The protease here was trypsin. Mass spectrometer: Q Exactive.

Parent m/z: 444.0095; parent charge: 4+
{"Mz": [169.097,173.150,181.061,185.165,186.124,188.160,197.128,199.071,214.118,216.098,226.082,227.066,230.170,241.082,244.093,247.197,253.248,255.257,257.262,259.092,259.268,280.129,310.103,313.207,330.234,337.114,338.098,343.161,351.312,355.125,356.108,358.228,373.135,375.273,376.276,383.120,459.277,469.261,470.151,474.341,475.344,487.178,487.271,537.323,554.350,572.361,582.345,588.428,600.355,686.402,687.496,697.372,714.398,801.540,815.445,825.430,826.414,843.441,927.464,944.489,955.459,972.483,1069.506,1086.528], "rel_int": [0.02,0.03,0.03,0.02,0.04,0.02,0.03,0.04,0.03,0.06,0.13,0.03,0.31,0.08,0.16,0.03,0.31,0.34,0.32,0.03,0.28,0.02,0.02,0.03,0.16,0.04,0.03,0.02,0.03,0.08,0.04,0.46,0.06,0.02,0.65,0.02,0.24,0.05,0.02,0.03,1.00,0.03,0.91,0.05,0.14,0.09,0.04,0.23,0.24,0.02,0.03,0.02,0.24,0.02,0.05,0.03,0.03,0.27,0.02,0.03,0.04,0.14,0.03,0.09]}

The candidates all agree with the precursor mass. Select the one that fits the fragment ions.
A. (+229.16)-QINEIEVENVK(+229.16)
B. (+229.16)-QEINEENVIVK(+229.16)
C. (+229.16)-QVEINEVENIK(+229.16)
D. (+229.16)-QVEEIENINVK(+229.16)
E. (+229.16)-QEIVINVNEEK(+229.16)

Option B: (+229.16)-QEINEENVIVK(+229.16). Matches (b and y ions) = 4 for A, 12 for B, 2 for C, 3 for D and 4 for E.

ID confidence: 0.99
Fragment annotation: int(NV-CO) (186.124); int(NV) (214.118); int(NE-CO) (216.098); int(NE-H2O) (226.082); tag ion (230.170); int(EE-H2O) (241.082); int(NE) (244.093); int(EE) (259.092); a_1 (330.234); int(ENV) (343.161); int(NEE-H2O) (355.125); b_1 (358.228); int(NEE) (373.135); y_1 (376.276); a_2 (459.277); b_2-H2O (469.261); y_2 (475.344); int(NEEN) (487.178); b_2 (487.271); a_3 (572.361); b_3-H2O (582.345); y_3 (588.428); b_3 (600.355); a_4 (686.402); y_4 (687.496); b_4-NH3 (697.372); b_4 (714.398); y_5 (801.540); a_5 (815.445); b_5-H2O (825.430); b_5-NH3 (826.414); b_5 (843.441); a_6 (944.489); b_6-NH3 (955.459); b_6 (972.483); b_7-NH3 (1069.506); b_7 (1086.528)